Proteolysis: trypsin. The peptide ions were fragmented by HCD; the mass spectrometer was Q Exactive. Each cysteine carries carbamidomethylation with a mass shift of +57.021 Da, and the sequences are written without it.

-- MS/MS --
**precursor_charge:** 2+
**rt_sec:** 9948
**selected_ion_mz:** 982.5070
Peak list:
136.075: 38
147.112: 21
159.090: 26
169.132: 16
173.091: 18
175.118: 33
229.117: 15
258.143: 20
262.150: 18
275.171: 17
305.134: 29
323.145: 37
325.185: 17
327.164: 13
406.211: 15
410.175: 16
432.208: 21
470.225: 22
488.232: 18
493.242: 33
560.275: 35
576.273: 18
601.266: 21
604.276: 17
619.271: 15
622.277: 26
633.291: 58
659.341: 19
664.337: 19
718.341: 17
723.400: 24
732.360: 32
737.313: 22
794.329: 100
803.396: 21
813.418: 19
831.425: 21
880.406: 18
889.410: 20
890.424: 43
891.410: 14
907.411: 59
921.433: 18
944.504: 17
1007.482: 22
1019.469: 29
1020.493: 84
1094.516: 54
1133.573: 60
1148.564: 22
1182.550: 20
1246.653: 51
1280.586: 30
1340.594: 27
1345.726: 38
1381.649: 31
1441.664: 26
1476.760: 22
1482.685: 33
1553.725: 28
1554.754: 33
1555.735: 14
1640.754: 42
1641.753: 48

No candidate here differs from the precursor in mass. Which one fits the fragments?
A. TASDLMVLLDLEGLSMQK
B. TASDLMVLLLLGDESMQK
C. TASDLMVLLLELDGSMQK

Option B. Matched ions (b and y): 15 for A, 19 for B and 16 for C.

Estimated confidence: 0.99
Interpreted peaks: 147.112 is y1, 173.091 is b2, 229.117 is DL internal, 258.143 is y2-NH3, 275.171 is y2, 406.211 is y3, 470.225 is b5-H2O, 488.232 is b5, 493.242 is y4, 601.266 is b6-H2O, 604.276 is y5-H2O, 619.271 is b6, 622.277 is y5, 718.341 is b7, 737.313 is y6, 794.329 is y7, 813.418 is b8-H2O, 831.425 is b8, 889.410 is y8-H2O, 907.411 is y8, 944.504 is b9, 1020.493 is y9, 1133.573 is y10, 1246.653 is y11, 1345.726 is y12, 1476.760 is y13